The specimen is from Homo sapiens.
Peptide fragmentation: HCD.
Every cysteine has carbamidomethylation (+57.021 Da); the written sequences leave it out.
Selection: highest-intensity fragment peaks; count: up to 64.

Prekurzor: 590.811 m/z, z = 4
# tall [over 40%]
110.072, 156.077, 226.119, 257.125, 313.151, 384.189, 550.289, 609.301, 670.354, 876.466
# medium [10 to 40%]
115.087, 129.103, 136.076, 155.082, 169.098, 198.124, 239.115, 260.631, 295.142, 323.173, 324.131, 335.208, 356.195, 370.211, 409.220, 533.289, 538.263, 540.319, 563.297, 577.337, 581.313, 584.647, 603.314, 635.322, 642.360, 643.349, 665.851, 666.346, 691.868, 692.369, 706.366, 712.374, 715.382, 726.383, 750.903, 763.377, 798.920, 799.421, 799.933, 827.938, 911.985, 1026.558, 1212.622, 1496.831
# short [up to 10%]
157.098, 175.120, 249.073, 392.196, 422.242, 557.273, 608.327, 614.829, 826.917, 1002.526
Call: PQPSQAPGPAVHRPVDADGLITH
Posterior probability: 99%
PTMs: none
Monoisotopic mass: 2359.2033 Da
From protein: RalBP1-associated Eps domain-containing protein 1 (REPS1, Q96D71)
Residues: 591-613
Measured neutral mass: 2359.215 Da
Order not shown by the fragments: P1-Q2, S4-Q5, H12-D16, A17-D18, G19-L20
Peaks accounted for: [(156.08, "y1"), (876.47, "y17^2"), (226.12, "b2"), (257.13, "y2"), (384.19, "int(PSQA)"), (609.30, "b6"), (110.07, "imm(H)"), (313.15, "int(QPS)"), (584.65, "y17^3"), (533.29, "y15^3"), (827.94, "y16^2"), (198.12, "a2"), (538.26, "b5"), (239.12, "y2-18"), (715.38, "y13^2"), (665.85, "y12^2"), (295.14, "int(QPS-18)"), (911.99, "y18^2"), (750.90, "y14^2"), (540.32, "y5"), (712.37, "y21^3"), (763.38, "b8"), (370.21, "y3"), (155.08, "int(PG)"), (726.38, "y7"), (323.17, "b3"), (169.10, "int(AP)"), (392.20, "b4-18"), (608.33, "y18^3"), (422.24, "int(PGPAV)")]